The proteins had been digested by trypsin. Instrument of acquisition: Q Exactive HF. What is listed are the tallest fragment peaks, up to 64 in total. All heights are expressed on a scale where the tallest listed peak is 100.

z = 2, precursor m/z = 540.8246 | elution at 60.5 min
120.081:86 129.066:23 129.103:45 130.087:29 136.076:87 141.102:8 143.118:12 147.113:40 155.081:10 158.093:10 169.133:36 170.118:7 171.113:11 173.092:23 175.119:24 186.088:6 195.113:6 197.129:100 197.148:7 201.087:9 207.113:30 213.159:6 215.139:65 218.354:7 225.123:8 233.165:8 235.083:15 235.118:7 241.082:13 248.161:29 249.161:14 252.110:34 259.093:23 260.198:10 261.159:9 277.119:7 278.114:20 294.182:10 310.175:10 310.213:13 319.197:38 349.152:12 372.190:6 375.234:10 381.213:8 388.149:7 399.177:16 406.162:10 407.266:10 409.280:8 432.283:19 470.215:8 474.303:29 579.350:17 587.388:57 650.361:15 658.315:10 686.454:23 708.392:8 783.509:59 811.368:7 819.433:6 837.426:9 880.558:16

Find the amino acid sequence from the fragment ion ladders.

The precursor's neutral mass is 1079.635 Da, given m/z 540.8246 and charge 2+.

y series from the C-terminal end, starting value H2O + H+ (19.018):
y1 175.119: +156.101 = R
y3 375.234: +200.115 = a mass that would fit L/I + S, or T + V
y4 474.303: +99.069 = V
y5 587.388: +113.085 = L/I
y6 686.454: +99.066 = V
y7 783.509: +97.055 = P
y8 880.558: +97.049 = P
MH+ minus the last y ion: 200.08 = a mass that would fit A + E

Combined: {200.08}PPVLV{200.115}R. These steps give only the mass of each gap. L stands for leucine or isoleucine, which have the same mass.

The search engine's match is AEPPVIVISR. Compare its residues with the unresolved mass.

The gap of 200.08 is AE, calculated 200.080.
The gap of 200.115 is IS, calculated 200.116.
Whole peptide: calculated 1079.634 Da, measured 1079.635.

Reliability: 99%
Fragment matches:
m/z 158.09: y1-17
m/z 173.09: a2
m/z 175.12: y1
m/z 201.09: b2
m/z 375.23: y3
m/z 474.30: y4
m/z 587.39: y5
m/z 686.45: y6
m/z 783.51: y7
m/z 880.56: y8
Further peaks fit a co-eluting peptide: NHFASEYIYNAYK/3 at m/z 540.59, with y1 147.11, b2 252.11, y2 310.18, y3 381.21, b3 399.18, b4 470.22, y5 658.32